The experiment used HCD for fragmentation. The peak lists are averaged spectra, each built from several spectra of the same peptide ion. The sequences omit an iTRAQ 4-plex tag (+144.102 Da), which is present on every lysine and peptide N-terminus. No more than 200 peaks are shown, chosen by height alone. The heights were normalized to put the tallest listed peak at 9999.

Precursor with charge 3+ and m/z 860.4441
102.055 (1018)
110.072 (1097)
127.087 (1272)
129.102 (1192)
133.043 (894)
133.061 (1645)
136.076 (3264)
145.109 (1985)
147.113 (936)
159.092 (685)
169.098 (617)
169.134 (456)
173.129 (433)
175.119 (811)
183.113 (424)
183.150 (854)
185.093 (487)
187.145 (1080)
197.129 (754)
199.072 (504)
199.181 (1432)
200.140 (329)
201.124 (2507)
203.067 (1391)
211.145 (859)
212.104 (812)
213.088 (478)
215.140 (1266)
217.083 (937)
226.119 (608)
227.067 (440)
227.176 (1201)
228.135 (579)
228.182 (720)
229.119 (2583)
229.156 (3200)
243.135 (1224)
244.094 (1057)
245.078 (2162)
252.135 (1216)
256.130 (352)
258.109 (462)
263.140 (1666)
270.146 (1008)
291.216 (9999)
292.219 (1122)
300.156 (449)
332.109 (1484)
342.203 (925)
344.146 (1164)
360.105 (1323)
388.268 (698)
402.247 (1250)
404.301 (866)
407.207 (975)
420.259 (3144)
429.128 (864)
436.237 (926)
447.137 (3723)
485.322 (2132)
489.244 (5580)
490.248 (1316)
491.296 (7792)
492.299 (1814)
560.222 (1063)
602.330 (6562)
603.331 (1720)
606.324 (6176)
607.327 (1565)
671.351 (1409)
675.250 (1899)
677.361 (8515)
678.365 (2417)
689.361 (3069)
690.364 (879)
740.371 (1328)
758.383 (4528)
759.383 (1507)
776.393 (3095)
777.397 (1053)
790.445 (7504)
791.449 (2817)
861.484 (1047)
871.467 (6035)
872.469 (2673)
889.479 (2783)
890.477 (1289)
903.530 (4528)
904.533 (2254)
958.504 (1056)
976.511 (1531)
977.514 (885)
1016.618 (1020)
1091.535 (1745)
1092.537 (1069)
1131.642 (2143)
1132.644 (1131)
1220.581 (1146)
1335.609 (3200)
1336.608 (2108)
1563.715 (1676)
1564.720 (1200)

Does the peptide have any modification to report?
No, none to report.

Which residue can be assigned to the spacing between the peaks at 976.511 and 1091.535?
The residue mass of aspartate (D) is 115.027, which matches the gap of 115.024.

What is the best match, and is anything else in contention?
TQDISSISDEDIDIILADAEK - 99%

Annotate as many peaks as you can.
291.216 is y1; 677.361 is y5; 491.296 is y3; 790.445 is y6; 602.330 is b4; 606.324 is y4; 871.467 is b7-18; 489.244 is b3; 758.383 is b6-18; 903.530 is y7; 447.137 is internal SDED; 1335.609 is b11; 420.259 is y2; 776.393 is b6; 689.361 is b5; 791.449 is y6 isotope; 889.479 is b7; 872.469 is b7-18 isotope; 229.119 is internal DI; 201.124 is internal IS; 678.365 is y5 isotope; 904.533 is y7 isotope; 245.078 is internal DE; 1131.642 is y9; 1336.608 is b11 isotope; 145.109 is whole tag; 492.299 is y3 isotope; 1091.535 is b9; 603.331 is b4 isotope; 1563.715 is b13; 607.327 is y4 isotope; 976.511 is b8; 759.383 is b6-18 isotope; 332.109 is internal SDE; 199.181 is internal II-28; 671.351 is b5-18; 203.067 is internal SD; 360.105 is internal DED; 490.248 is b3 isotope; 890.477 is b7 isotope; 402.247 is y2-18; 227.176 is internal II; 1564.720 is b13 isotope; 344.146 is internal DID; 1220.581 is b10; 1132.644 is y9 isotope; 292.219 is y1 isotope; 1092.537 is b9 isotope; 244.094 is internal QD; 958.504 is b8-18; 777.397 is b6 isotope; 861.484 is a7; 1016.618 is y8; 102.055 is imm(E); 217.083 is internal DE-28; 342.203 is internal IDI; 977.514 is b8 isotope; 690.364 is b5 isotope; 258.109 is internal ADA; 300.156 is internal LAD; 227.067 is internal DE-18; 173.129 is internal IS-28; 183.113 is internal IS-18

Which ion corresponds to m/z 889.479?
Peak at m/z 889.479, assigned b7: the first 7 residues (TQDISSI), charge 1+.

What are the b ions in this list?
b3, b4, b5, b6, b7, b8, b9, b10, b11 and b13.